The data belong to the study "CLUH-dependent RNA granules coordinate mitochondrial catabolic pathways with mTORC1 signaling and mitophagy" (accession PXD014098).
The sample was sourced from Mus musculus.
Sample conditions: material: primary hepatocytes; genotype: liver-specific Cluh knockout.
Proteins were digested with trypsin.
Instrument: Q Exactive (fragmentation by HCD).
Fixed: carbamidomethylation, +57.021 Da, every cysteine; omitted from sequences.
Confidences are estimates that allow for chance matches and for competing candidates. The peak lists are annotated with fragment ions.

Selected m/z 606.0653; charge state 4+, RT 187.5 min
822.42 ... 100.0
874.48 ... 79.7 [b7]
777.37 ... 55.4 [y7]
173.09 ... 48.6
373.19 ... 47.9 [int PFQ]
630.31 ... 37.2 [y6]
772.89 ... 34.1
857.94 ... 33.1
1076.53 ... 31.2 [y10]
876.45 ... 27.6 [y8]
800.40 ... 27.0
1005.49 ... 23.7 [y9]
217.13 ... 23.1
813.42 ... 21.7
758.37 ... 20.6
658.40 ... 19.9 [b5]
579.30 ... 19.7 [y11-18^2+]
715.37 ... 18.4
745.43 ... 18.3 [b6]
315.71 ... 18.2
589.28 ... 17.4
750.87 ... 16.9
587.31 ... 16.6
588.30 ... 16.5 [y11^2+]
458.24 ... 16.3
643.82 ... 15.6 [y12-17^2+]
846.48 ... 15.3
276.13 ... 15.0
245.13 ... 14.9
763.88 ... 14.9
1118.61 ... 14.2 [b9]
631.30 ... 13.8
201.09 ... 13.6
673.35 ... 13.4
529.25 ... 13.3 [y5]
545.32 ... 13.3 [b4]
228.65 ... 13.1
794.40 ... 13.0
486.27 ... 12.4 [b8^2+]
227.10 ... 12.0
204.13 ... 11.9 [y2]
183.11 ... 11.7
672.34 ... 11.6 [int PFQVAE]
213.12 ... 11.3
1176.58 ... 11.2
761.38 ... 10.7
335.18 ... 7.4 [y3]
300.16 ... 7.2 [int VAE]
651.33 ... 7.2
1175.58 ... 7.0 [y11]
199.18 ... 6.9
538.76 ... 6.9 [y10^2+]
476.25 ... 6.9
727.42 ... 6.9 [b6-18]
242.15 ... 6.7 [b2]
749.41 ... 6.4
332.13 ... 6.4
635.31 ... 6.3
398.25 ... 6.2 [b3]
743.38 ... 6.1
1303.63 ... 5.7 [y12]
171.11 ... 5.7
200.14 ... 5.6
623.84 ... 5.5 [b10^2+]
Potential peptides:
* IQRFLSQ(deam)PFQVAEVFTGHMGK 99%
Modifications: deamidation on Q7; Elemental formula: C111H169N29O30S; Calculated mass: 2420.2311 Da; Bond coverage: 17 of 20; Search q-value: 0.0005; From protein: ATP synthase F(1) complex catalytic subunit beta, mitochondrial (Atp5f1b, P56480); Location: 460-480; Protein's organism: Mus musculus